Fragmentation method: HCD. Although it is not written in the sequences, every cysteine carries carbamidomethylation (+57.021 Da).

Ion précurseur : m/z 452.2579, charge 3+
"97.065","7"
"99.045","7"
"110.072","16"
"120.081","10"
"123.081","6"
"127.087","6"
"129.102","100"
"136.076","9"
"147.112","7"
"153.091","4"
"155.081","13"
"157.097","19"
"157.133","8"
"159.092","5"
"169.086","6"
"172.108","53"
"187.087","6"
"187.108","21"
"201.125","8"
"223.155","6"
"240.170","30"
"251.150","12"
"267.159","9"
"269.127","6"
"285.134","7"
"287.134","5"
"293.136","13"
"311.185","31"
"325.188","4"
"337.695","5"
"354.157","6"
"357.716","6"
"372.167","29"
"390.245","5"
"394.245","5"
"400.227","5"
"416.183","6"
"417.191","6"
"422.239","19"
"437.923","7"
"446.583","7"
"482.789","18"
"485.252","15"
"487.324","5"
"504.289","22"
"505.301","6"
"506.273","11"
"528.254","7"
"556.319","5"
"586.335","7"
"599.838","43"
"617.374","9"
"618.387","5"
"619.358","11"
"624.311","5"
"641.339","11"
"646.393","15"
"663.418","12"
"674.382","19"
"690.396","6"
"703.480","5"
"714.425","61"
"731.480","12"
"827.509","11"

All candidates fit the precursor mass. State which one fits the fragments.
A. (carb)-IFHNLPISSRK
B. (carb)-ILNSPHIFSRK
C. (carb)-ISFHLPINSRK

(carb)-ISFHLPINSRK (C). A count of matched b and y ions gives 4 for A, 4 for B and 13 for C.

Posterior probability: 99%
Annotation: 147.112 (y(1)+ +K), 390.245 (y(3)+ +SR), 504.289 (y(4)+ +N), 617.374 (y(5)+ +I), 714.425 (y(6)+ +P), 357.716 (y(6)++), 827.509 (y(7)+ +L), 482.789 (y(8)++ +H), 556.319 (y(9)++ +F), 599.838 (y(10)++ +S), 400.227 (y(10)+++), 157.097 (b(1)+ +(carb)-I), 528.254 (b(4)+ +SFH), 641.339 (b(5)+ +L), 129.102 (a(1)+), 446.583 (precursor-NH3+++), 223.155 (int. HL-CO), 251.150 (int. HL), 285.134 (int. FH), 325.188 (int. PIN), 354.157 (int. SFH-H2O), 372.167 (int. SFH), 485.252 (int. SFHL), 110.072 (immonium H), 120.081 (immonium F)